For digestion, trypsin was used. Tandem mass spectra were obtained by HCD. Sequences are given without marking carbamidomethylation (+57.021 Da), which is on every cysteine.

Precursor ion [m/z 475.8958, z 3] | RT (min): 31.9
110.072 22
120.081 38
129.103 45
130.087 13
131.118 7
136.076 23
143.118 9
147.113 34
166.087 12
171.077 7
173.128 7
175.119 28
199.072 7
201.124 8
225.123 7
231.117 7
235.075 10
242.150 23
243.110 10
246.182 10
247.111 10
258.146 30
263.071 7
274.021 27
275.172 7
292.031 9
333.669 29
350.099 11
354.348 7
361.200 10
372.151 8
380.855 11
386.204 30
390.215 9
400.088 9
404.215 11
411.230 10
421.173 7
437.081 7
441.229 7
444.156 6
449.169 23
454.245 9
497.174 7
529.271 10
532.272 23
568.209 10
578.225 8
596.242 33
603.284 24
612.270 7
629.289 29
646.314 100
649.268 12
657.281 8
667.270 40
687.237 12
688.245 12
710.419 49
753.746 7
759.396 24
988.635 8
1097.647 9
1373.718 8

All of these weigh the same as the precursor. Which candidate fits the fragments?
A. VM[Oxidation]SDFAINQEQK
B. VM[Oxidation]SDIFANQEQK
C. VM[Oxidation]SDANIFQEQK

Choose A, VM[Oxidation]SDFAINQEQK. Matches (b and y ions) = 10 for A, 7 for B and 6 for C.

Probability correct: 99%
Peak assignments: 120.081 is F immonium, 129.103 is y1-18, 130.087 is y1-17, 147.113 is y1, 235.075 is internal-M[Oxidation]S, 243.110 is internal-NQ, 247.111 is b2, 258.146 is y2-17, 275.172 is y2, 350.099 is internal-M[Oxidation]SD, 372.151 is internal-NQE, 386.204 is y3-18, 404.215 is y3, 421.173 is a4, 449.169 is b4, 532.272 is y4, 578.225 is b5-18, 596.242 is b5, 629.289 is y5-17, 646.314 is y5, 649.268 is b6-18, 667.270 is b6, 759.396 is y6